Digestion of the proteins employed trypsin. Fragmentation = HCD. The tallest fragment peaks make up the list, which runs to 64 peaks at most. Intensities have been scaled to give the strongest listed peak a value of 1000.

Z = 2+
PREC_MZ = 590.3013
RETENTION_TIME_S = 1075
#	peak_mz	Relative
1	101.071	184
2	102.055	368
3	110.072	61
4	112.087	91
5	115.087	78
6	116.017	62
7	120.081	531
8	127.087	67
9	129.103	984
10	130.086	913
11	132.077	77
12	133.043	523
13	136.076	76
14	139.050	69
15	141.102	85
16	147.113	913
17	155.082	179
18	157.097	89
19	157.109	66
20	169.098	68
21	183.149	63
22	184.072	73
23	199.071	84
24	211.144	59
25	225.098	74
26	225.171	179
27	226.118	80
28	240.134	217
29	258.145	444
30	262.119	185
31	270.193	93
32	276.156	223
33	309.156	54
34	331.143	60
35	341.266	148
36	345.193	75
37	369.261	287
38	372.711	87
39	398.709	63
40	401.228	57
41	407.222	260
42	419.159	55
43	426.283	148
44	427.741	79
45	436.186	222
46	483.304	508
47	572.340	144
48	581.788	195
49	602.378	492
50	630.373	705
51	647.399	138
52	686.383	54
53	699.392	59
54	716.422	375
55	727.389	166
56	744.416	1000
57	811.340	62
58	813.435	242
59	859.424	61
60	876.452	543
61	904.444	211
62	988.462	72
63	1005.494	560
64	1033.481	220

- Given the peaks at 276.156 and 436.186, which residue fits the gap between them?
  The spacing of 160.030 matches cysteine (C) with carbamidomethylation, whose residue mass is 160.031.

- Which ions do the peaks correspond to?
  102.055 = Imm-E, 112.087 = Imm-R-NH3, 120.081 = Imm-F, 129.103 = y1-H2O, 130.086 = y1-NH3, 133.043 = Imm-C(cam), 147.113 = y1, 157.097 = internal VG, 258.145 = y2-H2O, 262.119 = internal FN, 270.193 = b2, 276.156 = y2, 341.266 = a3, 369.261 = b3, 372.711 = b7²⁺, 419.159 = y3-NH3, 426.283 = b4, 436.186 = y3, 483.304 = b5, 581.788 = p-NH3²⁺, 602.378 = a6, 630.373 = b6, 716.422 = a7, 727.389 = b7-NH3, 744.416 = b7, 811.340 = y7, 876.452 = a8, 904.444 = b8, 1005.494 = a9, 1033.481 = b9

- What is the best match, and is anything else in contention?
  RIVGGFNC[Carbamidomethyl]EK
Match probability: 99%

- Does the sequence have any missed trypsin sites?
  No cut occurred after R1, so the count is 1.

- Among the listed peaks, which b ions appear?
  b2, b3, b4, b5, b6, b7, b8 and b9.